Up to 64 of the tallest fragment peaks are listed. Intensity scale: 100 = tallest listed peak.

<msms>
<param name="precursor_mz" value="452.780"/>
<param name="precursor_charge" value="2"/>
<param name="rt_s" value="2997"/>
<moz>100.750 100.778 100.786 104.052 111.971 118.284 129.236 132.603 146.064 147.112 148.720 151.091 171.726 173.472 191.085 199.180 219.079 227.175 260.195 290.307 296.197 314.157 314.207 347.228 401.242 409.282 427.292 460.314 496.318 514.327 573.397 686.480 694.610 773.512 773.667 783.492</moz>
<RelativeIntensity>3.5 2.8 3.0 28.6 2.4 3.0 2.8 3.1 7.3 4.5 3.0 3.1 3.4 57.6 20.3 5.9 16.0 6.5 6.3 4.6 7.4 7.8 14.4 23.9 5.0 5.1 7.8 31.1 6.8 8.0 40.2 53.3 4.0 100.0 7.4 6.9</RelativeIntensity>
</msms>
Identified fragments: 147.112 = y1, 260.195 = y2, 347.228 = y3, 460.314 = y4, 573.397 = y5, 686.480 = y6, 773.512 = y7, 219.079 = b2, 191.085 = a2, 199.180 = int(LL-CO), 227.175 = int(LL), 296.197 = int(SLL-H2O), 314.207 = int(SLL), 427.292 = int(SLLL), 104.052 = Imm-M
Likeliest peptide: MSLLLSLK (high, 99%)
PTMs: none | Formula: C41H77N9O11S | Calculated mass: 903.5463 Da | Explained intensity: 71% | Cleavages seen: 7 of 7 | Observed mass: 903.545 Da | Stretches of unproven order: none

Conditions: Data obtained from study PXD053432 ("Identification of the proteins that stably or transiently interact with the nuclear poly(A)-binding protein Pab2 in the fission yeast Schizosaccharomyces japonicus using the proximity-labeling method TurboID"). Sampled organism(s): Schizosaccharomyces japonicus. Sample conditions: material: vegetative cells; genotype: Pab2-TurboID fusion; treatment: bait: Pab2-TurboID proximity labeling; extract: streptavidin enrichment of biotinylated proteins. Digest: trypsin. Run on Orbitrap Fusion, fragmented with HCD.